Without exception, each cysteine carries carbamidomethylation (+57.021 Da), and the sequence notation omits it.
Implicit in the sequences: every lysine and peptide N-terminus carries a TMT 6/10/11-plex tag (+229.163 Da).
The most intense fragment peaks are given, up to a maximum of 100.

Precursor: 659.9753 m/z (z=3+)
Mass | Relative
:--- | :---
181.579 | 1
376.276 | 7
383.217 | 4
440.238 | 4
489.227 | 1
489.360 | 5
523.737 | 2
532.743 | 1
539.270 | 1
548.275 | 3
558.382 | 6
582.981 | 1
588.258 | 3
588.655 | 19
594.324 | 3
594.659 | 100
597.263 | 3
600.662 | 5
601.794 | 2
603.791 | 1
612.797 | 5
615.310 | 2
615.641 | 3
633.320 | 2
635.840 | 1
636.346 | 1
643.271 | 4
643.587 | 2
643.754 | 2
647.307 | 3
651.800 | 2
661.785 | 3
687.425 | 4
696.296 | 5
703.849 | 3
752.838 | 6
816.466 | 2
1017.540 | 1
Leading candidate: RYFS[Phospho]NSEES[Phospho]IK
Confidence: 0.99
PTMs: phosphorylation on S4 and phosphorylation on S9; Precursor mass error: -0.6 ppm; Bonds covered: 6 of 10; Taxon: Plasmodium falciparum; Residues the ladder does not order: R1-N5
Fragment matches: [(376.276, "y_1"), (383.217, "b_4-H3PO4++"), (440.238, "b_5-H3PO4++"), (489.227, "b_5++"), (489.360, "y_2"), (523.737, "b_6-H2O++"), (532.743, "b_6++"), (548.275, "b_7-H3PO4++"), (558.382, "y_3-H3PO4"), (588.258, "b_7-H2O++"), (597.263, "b_7++"), (612.797, "b_8-H3PO4++"), (661.785, "b_8++"), (687.425, "y_4-H3PO4"), (696.296, "b_9-H3PO4++"), (752.838, "b_10-H3PO4++"), (816.466, "y_5-H3PO4"), (1017.540, "y_7-H3PO4")]

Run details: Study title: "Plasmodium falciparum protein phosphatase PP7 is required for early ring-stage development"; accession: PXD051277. Origin (species): Plasmodium falciparum 3D7. The sample: strain: 3D7 DiCre PP7-HA:loxP; material: schizonts (saponin-lysed parasite pellet); medium: RPMI 1640 with Albumax II in human erythrocytes; extract: SMOAC phosphopeptide enrichment, basic reversed-phase fractionation; tmt channels: vehicle (DMSO) vs rapamycin-induced PP7 disruption, 5 each; fraction: fraction 4. Enzyme used for proteolysis: trypsin. Instrument: Orbitrap Eclipse (fragmentation by CID).